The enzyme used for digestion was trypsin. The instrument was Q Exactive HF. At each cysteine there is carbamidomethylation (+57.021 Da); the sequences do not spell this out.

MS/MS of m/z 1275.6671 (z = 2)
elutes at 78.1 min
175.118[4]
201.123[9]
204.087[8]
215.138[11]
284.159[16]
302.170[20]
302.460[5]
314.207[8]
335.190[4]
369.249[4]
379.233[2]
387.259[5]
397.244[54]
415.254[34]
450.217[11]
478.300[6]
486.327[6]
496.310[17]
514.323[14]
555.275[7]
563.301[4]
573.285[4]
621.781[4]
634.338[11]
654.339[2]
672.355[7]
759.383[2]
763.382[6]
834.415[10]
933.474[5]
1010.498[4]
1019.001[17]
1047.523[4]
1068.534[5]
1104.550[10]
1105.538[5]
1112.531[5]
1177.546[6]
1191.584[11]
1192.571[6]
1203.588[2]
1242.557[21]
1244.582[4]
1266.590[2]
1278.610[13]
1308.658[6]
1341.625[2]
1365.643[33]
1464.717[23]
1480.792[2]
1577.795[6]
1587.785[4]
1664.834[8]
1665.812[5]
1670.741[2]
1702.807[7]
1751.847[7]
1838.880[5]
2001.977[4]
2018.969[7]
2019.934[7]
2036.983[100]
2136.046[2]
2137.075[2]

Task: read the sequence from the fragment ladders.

Converting the precursor at m/z 1275.6671 (2+) to neutral mass gives 2549.320 Da.

Stepping through the y ions from the C-terminus, beginning from water plus a proton (19.018):
y 335.190: +316.172 = a stretch of undetermined residues
y 450.217: +115.027 = D
y 563.301: +113.084 = L/I
y 634.338: +71.037 = A
y 763.382: +129.044 = E
y 834.415: +71.033 = A
y 933.474: +99.059 = V
y 1047.523: +114.049 = N
y 1104.550: +57.027 = G
y 1191.584: +87.034 = S
y 1278.610: +87.026 = S
y 1365.643: +87.033 = S
y 1464.717: +99.074 = V
y 1577.795: +113.078 = L/I
y 1664.834: +87.039 = S
y 1751.847: +87.013 = S
y 1838.880: +87.033 = S
y 2036.983: +198.103 = a gap, perhaps P + T
y 2136.046: +99.063 = V
From the last y ion to the intact peptide (MH+): 414.28 = a stretch of undetermined residues

Reading the b ions from the N-terminus, with a proton (1.007) as the start:
b2 201.123: +200.116 = a gap, perhaps L/I + S, or T + V
b3 302.170: +101.047 = T
b4 415.254: +113.084 = L/I
b5 514.323: +99.069 = V

Sequence with mass gaps: (200.116 Da)TLV(198.103 Da)SSSLVSSSGNVAEALD(316.172 Da). Any L could be I.

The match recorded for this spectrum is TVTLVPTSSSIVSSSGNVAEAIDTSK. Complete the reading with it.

- TV: calculated 200.116, observed 200.116
- PT: calculated 198.100, observed 198.103
- TSK: calculated 316.175, observed 316.172
Peptide mass: 2549.307 Da (calculated).

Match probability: 99%
Annotation: {"201.123": "b2", "215.138": "int. TL", "284.159": "b3-H2O", "302.170": "b3", "314.207": "int. VTL", "335.190": "y3", "387.259": "a4", "397.244": "b4-H2O", "415.254": "b4", "450.217": "y4", "486.327": "a5", "496.310": "b5-H2O", "514.323": "b5", "563.301": "y5", "573.285": "int. PTSSSI", "634.338": "y6", "763.382": "y7", "834.415": "y8", "933.474": "y9", "1010.498": "y21-NH3++", "1019.001": "y21++", "1047.523": "y10", "1068.534": "y22++", "1104.550": "y11", "1191.584": "y12", "1278.610": "y13", "1365.643": "y14", "1464.717": "y15", "1577.795": "y16", "1664.834": "y17", "1751.847": "y18", "1838.880": "y19", "2018.969": "y21-H2O", "2036.983": "y21", "2136.046": "y22"}